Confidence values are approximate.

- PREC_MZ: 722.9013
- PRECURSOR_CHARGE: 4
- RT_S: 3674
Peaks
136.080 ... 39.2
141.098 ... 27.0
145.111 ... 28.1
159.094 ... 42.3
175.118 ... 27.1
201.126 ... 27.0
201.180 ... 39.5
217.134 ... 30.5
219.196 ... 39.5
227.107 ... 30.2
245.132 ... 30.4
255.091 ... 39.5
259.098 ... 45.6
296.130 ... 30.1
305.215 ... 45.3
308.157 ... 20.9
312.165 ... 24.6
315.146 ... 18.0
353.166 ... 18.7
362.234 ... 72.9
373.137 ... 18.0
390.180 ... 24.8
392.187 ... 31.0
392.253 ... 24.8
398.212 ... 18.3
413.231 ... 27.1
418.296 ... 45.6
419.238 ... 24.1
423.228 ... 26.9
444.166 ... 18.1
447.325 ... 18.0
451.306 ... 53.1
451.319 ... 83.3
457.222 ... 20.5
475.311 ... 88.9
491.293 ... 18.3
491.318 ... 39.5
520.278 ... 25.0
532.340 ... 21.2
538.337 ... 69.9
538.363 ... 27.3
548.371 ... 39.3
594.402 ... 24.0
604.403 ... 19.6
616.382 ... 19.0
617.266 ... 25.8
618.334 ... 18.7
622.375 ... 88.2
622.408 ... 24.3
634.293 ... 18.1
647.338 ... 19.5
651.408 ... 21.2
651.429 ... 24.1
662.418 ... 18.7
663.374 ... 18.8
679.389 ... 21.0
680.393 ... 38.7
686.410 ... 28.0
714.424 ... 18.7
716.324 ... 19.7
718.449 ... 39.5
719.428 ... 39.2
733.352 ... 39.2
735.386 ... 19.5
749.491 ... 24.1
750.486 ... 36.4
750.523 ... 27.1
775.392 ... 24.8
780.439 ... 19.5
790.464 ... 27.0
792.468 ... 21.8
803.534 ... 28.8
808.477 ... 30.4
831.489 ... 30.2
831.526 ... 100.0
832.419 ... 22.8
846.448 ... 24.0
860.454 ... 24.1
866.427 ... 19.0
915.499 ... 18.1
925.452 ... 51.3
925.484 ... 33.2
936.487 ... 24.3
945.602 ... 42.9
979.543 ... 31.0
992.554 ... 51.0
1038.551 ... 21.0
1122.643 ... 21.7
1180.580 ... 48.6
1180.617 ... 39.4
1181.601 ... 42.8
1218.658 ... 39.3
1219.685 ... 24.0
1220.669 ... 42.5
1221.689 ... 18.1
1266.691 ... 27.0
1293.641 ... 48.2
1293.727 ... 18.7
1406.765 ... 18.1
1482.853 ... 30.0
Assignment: (itraq8)-GIFWQEDIIPFFQNVVLSK(itraq8)
P(correct): 0.90
PTMs: an iTRAQ 8-plex tag on the N-terminus and an iTRAQ 8-plex tag on K19
Chemical formula: C125[13C]14H210N30[15N]2O34
Calculated mass: 2887.6098 Da
Share of listed intensity explained: 24%
Backbone bonds with an ion: 10 of 18
Order not fixed by the main ion series: Q5-D7, P10-V15
Peak identities: y1 +K(itraq8) = 451.319, y2 +S = 538.337, y3 +L = 651.429, y4 +V = 750.486, y10 = 1482.853, b1 +(itraq8)-G = 362.234, b2 +I = 475.311, b3 +F = 622.375, b4 +W = 808.477, b7 +QED = 1180.580, b9 +II = 1406.765, y6-H2O = 945.602, y8-NH3 = 1221.689, b4-H2O = 790.464, a2 = 447.325, a3 = 594.402, int. PFFQN = 634.293, W immonium = 159.094

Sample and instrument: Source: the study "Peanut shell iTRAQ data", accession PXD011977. The material is from Arachis hypogaea. Experimental condition: run type: fraction series; material: shell; extract: high-pH reversed-phase peptide fraction; itraq channels: mixed treatment conditions. Proteins were proteolysed with trypsin. The mass spectrometer was TripleTOF 5600.